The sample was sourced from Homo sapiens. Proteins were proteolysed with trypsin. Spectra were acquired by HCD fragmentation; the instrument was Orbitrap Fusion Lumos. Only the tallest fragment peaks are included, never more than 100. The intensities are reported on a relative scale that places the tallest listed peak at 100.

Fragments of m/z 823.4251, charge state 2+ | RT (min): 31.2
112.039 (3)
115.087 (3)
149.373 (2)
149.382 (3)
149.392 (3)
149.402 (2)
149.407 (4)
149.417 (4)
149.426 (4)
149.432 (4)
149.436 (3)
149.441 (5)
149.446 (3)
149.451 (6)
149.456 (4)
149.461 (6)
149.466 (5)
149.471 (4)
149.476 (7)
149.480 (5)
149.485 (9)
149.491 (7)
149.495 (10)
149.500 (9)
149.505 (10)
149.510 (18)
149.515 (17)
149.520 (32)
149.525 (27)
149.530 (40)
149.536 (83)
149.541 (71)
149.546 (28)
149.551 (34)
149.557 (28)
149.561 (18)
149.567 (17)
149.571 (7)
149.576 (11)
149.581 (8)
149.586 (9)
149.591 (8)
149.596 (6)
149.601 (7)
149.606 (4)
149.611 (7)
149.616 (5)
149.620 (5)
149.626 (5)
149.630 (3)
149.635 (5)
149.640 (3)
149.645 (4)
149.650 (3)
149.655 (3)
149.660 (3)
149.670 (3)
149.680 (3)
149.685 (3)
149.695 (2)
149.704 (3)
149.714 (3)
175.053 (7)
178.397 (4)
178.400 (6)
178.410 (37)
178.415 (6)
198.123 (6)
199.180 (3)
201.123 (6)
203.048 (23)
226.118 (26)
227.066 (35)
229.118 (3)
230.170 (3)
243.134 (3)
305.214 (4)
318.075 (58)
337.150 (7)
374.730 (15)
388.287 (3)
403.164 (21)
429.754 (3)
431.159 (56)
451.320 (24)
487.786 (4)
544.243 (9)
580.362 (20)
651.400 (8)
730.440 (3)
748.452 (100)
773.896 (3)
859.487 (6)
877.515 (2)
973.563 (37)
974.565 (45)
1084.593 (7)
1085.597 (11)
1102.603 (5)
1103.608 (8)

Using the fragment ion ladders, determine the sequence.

A neutral mass of 1644.836 Da follows from the precursor at m/z 823.4251 with charge 2+.

In the y series, reading runs from the C-terminus and begins at water plus a proton (19.018):
y1 451.320: +432.302 = K(+304.21)
y2 580.362: +129.042 = E
y3 651.400: +71.038 = A
y4 748.452: +97.052 = P
y6 973.563: +225.111 = tentatively P + Q, order unknown
y7 1102.603: +129.040 = E
Gap between the last y ion and the whole peptide (MH+): 543.24 = residues left unassigned

b fragments, read from the N-terminus, starting with one proton (1.007):
b ion 203.048: +202.041 = tentatively D + S, order unknown
b ion 318.075: +115.027 = D
b ion 431.159: +113.084 = L/I
b ion 544.243: +113.084 = L/I

Putting the steps together: (202.041 Da)DLLE(225.111 Da)PAEK[TMTpro]. This is not a full sequence. I and L are not distinguished.

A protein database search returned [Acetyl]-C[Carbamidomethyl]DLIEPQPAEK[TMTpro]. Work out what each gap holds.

202.041 = [Acetyl]-C[Carbamidomethyl] (calculated 202.041)
225.111 = PQ (calculated 225.111)
The peptide's calculated mass is 1644.835 Da.

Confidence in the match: firm, 99%
Ions assigned:
748.45  y4
318.08  b2
431.16  b3
974.57  y6 13C
973.56  y6
451.32  y1
203.05  b1
403.16  a3
580.36  y2
544.24  b4
651.40  y3
175.05  a1
1084.59  y7-H2O
859.49  y5-NH3
1102.60  y7
305.21  whole tag
429.75  y5-H2O 2+
730.44  y4-H2O